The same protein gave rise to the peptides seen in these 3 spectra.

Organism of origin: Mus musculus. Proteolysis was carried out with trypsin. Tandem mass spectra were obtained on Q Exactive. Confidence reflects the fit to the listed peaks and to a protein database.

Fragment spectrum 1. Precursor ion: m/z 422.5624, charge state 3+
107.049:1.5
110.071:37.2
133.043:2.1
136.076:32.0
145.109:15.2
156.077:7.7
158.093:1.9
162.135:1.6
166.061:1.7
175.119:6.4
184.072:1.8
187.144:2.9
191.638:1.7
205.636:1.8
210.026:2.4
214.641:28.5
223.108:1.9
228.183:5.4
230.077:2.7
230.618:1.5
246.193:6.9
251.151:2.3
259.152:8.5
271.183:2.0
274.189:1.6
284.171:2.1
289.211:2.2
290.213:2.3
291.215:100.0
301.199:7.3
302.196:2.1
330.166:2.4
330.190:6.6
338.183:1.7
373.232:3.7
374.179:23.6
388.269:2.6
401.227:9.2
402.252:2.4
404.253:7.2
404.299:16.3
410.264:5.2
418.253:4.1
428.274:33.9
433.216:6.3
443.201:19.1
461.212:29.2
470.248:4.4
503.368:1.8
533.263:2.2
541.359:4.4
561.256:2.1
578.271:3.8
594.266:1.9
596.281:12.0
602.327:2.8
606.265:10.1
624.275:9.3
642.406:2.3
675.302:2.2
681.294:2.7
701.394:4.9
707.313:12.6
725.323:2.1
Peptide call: (+144.10)-NDSYTLHK(+144.10)
Assignment confidence: high, 99%
Assigned peaks:
107.049:1.5 = ?
110.071:37.2 = immonium H
133.043:2.1 = ?
136.076:32.0 = immonium Y
145.109:15.2 = cleaved tag
156.077:7.7 = ?
158.093:1.9 = ?
162.135:1.6 = ?
166.061:1.7 = ?
175.119:6.4 = ?
184.072:1.8 = ?
187.144:2.9 = ?
191.638:1.7 = ?
205.636:1.8 = ?
210.026:2.4 = ?
214.641:28.5 = y2(2+)
223.108:1.9 = ?
228.183:5.4 = ?
230.077:2.7 = ?
230.618:1.5 = ?
246.193:6.9 = ?
251.151:2.3 = int(LH)
259.152:8.5 = b1
271.183:2.0 = y3(2+)
274.189:1.6 = y1-NH3
284.171:2.1 = ?
289.211:2.2 = ?
290.213:2.3 = ?
291.215:100.0 = y1
301.199:7.3 = ?
302.196:2.1 = ?
330.166:2.4 = ?
330.190:6.6 = ?
338.183:1.7 = ?
373.232:3.7 = ?
374.179:23.6 = b2
388.269:2.6 = ?
401.227:9.2 = ?
402.252:2.4 = ?
404.253:7.2 = ?
404.299:16.3 = ?
410.264:5.2 = y2-H2O
418.253:4.1 = ?
428.274:33.9 = y2
433.216:6.3 = a3
443.201:19.1 = b3-H2O
461.212:29.2 = b3
470.248:4.4 = ?
503.368:1.8 = ?
533.263:2.2 = ?
541.359:4.4 = y3
561.256:2.1 = ?
578.271:3.8 = ?
594.266:1.9 = ?
596.281:12.0 = a4
602.327:2.8 = ?
606.265:10.1 = b4-H2O
624.275:9.3 = b4
642.406:2.3 = y4
675.302:2.2 = ?
681.294:2.7 = ?
701.394:4.9 = ?
707.313:12.6 = b5-H2O
725.323:2.1 = b5

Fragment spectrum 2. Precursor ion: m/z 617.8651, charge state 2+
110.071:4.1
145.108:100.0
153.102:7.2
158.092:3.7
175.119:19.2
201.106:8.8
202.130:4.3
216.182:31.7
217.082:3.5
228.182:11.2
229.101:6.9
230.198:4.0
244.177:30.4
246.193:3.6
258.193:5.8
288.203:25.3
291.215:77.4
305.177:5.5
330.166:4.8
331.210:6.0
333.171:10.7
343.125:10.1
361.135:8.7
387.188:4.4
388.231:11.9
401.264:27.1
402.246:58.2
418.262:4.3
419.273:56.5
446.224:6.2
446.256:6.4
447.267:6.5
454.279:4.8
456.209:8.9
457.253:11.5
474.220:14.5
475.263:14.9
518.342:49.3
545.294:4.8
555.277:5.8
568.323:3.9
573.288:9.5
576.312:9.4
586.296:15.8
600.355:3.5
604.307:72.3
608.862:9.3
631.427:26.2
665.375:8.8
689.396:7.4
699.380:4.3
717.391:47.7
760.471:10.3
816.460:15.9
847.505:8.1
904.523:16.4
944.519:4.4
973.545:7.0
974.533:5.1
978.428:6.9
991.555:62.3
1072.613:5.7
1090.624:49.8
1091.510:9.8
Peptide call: (+144.10)-VSGSELVQK(+144.10)
Assignment confidence: high, 99%
Assigned peaks:
110.071:4.1 = ?
145.108:100.0 = cleaved tag
153.102:7.2 = ?
158.092:3.7 = ?
175.119:19.2 = ?
201.106:8.8 = ?
202.130:4.3 = ?
216.182:31.7 = a1
217.082:3.5 = int(SE)
228.182:11.2 = ?
229.101:6.9 = ?
230.198:4.0 = ?
244.177:30.4 = b1
246.193:3.6 = ?
258.193:5.8 = ?
288.203:25.3 = ?
291.215:77.4 = y1
305.177:5.5 = ?
330.166:4.8 = int(SEL)
331.210:6.0 = b2
333.171:10.7 = ?
343.125:10.1 = ?
361.135:8.7 = int(SGSE)
387.188:4.4 = int(GSEL)
388.231:11.9 = b3
401.264:27.1 = y2-H2O
402.246:58.2 = y2-NH3
418.262:4.3 = ?
419.273:56.5 = y2
446.224:6.2 = ?
446.256:6.4 = ?
447.267:6.5 = a4
454.279:4.8 = ?
456.209:8.9 = ?
457.253:11.5 = b4-H2O
474.220:14.5 = ?
475.263:14.9 = b4
518.342:49.3 = y3
545.294:4.8 = ?
555.277:5.8 = ?
568.323:3.9 = ?
573.288:9.5 = ?
576.312:9.4 = a5
586.296:15.8 = b5-H2O
600.355:3.5 = ?
604.307:72.3 = b5
608.862:9.3 = p-H2O(2+)
631.427:26.2 = y4
665.375:8.8 = ?
689.396:7.4 = a6
699.380:4.3 = b6-H2O
717.391:47.7 = b6
760.471:10.3 = y5
816.460:15.9 = b7
847.505:8.1 = y6
904.523:16.4 = y7
944.519:4.4 = b8
973.545:7.0 = y8-H2O
974.533:5.1 = y8-NH3
978.428:6.9 = ?
991.555:62.3 = y8
1072.613:5.7 = ?
1090.624:49.8 = ?
1091.510:9.8 = ?

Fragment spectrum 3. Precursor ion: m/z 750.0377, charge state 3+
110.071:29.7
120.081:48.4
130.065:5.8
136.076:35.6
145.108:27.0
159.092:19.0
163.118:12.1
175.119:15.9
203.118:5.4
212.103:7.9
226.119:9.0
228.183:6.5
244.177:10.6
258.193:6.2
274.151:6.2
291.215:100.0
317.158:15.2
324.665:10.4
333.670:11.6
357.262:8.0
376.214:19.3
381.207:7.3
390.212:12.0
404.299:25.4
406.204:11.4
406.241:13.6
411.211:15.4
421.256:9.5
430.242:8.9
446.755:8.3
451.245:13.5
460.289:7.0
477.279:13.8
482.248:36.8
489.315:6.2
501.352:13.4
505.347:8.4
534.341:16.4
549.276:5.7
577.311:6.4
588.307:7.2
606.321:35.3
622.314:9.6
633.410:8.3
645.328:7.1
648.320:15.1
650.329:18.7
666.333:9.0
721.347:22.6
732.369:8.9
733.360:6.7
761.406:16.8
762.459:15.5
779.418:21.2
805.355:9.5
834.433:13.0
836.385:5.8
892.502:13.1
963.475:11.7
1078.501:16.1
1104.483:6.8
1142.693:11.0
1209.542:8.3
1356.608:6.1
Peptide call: (+144.10)-EHAPSIIFMDEIDSIGSSR
Assignment confidence: high, 99%
Assigned peaks:
110.071:29.7 = immonium H
120.081:48.4 = immonium F
130.065:5.8 = ?
136.076:35.6 = ?
145.108:27.0 = cleaved tag
159.092:19.0 = ?
163.118:12.1 = ?
175.119:15.9 = y1
203.118:5.4 = ?
212.103:7.9 = ?
226.119:9.0 = ?
228.183:6.5 = ?
244.177:10.6 = ?
258.193:6.2 = ?
274.151:6.2 = b1
291.215:100.0 = ?
317.158:15.2 = ?
324.665:10.4 = b5-H2O(2+)
333.670:11.6 = b5(2+)
357.262:8.0 = ?
376.214:19.3 = ?
381.207:7.3 = b6-H2O(2+)
390.212:12.0 = b6(2+)
404.299:25.4 = ?
406.204:11.4 = y4
406.241:13.6 = ?
411.211:15.4 = b2
421.256:9.5 = ?
430.242:8.9 = ?
446.755:8.3 = b7(2+)
451.245:13.5 = ?
460.289:7.0 = ?
477.279:13.8 = ?
482.248:36.8 = b3
489.315:6.2 = ?
501.352:13.4 = ?
505.347:8.4 = ?
534.341:16.4 = ?
549.276:5.7 = ?
577.311:6.4 = ?
588.307:7.2 = y6-H2O
606.321:35.3 = y6
622.314:9.6 = ?
633.410:8.3 = ?
645.328:7.1 = ?
648.320:15.1 = b5-H2O
650.329:18.7 = ?
666.333:9.0 = b5
721.347:22.6 = y7
732.369:8.9 = ?
733.360:6.7 = ?
761.406:16.8 = b6-H2O
762.459:15.5 = ?
779.418:21.2 = b6
805.355:9.5 = ?
834.433:13.0 = y8
836.385:5.8 = ?
892.502:13.1 = b7
963.475:11.7 = y9
1078.501:16.1 = y10
1104.483:6.8 = ?
1142.693:11.0 = ?
1209.542:8.3 = y11
1356.608:6.1 = y12

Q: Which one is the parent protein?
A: 26S proteasome regulatory subunit 8 (Psmc5, P62196).

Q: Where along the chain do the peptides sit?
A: NDSYTLHK (118-125), VSGSELVQK (214-222), EHAPSIIFMDEIDSIGSSR (240-258).

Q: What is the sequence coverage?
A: In residues: 36 of 406, or 9%.